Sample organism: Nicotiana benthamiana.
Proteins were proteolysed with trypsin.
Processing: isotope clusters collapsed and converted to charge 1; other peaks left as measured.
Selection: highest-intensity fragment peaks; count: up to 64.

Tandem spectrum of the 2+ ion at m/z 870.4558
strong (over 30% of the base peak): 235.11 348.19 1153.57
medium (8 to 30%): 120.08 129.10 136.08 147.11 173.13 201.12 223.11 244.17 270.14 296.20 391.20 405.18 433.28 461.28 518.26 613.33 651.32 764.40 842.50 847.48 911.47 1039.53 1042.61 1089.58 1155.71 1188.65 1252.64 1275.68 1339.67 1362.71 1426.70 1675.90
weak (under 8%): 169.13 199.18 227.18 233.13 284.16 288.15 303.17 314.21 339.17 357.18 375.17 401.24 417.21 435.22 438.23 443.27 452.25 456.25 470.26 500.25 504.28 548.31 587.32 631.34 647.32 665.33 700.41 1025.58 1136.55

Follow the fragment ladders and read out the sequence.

Given a precursor m/z of 870.4558 and a charge of 2+, the neutral mass equals 1738.897 Da.

Stepping through the y ions from the C-terminus, beginning from water plus a proton (19.018):
y1 147.11: +128.09 = K
y2 244.17: +97.06 = P
y3 391.20: +147.03 = M(+15.99)
y4 504.28: +113.08 = L/I
y5 651.32: +147.04 = M(+15.99)
y6 764.40: +113.08 = L/I
y7 911.47: +147.07 = F
y8 1039.53: +128.06 = Q
y9 1153.57: +114.04 = N
y10 1252.64: +99.07 = V
y11 1339.67: +87.03 = S
y12 1426.70: +87.03 = S
From the final y ion to the full peptide (MH+): 313.20 = unidentified residues

Reading from the N-terminal end, the b series starts at a proton (1.007):
b2 201.12: +200.11 = a gap, perhaps L/I + S, or T + V
b3 314.21: +113.09 = L/I
b4 401.24: +87.03 = S

Putting the steps together: (200.11 Da)LSSVNQFLM(ox)LM(ox)PK. This is not a full sequence. L is written for L/I.

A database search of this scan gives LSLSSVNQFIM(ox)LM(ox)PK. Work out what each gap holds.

LS accounts for the 200.11 gap (calc. 200.116).
The peptide's calculated mass is 1738.900 Da.

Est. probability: 99%
Peaks accounted for:
120.08 → imm(F)
129.10 → y1-H2O
147.11 → y1
173.13 → a2
201.12 → b2
244.17 → y2
270.14 → int. SLS-H2O
288.15 → int. SLS
296.20 → b3-H2O
314.21 → b3
391.20 → y3
401.24 → b4
470.26 → b5-H2O
504.28 → y4
587.32 → y5-CH4SO
651.32 → y5
700.41 → y6-CH4SO
764.40 → y6
847.48 → y7-CH4SO
911.47 → y7
1039.53 → y8
1089.58 → y9-CH4SO
1136.55 → y9-NH3
1153.57 → y9
1188.65 → y10-CH4SO
1252.64 → y10
1275.68 → y11-CH4SO
1339.67 → y11
1362.71 → y12-CH4SO
1426.70 → y12